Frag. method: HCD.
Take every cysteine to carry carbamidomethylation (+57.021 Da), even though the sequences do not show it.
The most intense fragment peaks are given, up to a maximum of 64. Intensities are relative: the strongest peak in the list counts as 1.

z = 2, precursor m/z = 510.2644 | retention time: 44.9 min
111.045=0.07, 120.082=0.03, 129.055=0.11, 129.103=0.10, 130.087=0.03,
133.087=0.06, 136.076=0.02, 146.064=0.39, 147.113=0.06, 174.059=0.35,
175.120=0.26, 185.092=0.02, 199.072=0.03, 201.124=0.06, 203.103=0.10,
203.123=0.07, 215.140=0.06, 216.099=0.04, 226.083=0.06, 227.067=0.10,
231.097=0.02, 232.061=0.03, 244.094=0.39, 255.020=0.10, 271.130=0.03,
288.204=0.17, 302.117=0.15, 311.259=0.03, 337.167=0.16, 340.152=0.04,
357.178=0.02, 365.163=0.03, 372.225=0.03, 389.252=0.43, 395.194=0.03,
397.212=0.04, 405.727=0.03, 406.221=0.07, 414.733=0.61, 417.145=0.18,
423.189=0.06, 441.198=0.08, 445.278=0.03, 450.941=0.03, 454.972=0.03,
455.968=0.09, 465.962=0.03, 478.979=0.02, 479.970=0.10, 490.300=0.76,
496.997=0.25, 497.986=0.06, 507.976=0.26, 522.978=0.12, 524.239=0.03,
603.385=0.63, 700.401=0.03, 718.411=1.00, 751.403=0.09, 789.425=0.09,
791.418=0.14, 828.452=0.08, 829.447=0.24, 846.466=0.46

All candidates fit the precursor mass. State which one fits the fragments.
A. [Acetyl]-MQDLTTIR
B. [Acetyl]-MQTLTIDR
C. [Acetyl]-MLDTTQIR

A fits best. Matched b and y ions by option: 10 for A, 5 for B and 4 for C.

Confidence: very high
Assignments: 146.064 is a1, 174.059 is b1, 175.120 is y1, 185.092 is TT-H2O internal, 203.103 is TT internal, 215.140 is LT internal, 216.099 is QD-CO internal, 244.094 is QD internal, 288.204 is y2, 302.117 is b2, 357.178 is QDL internal, 372.225 is y3-NH3, 389.252 is y3, 414.733 is y7-H2O++, 417.145 is b3, 490.300 is y4, 603.385 is y5, 700.401 is y6-H2O, 718.411 is y6, 828.452 is y7-H2O, 829.447 is y7-NH3, 846.466 is y7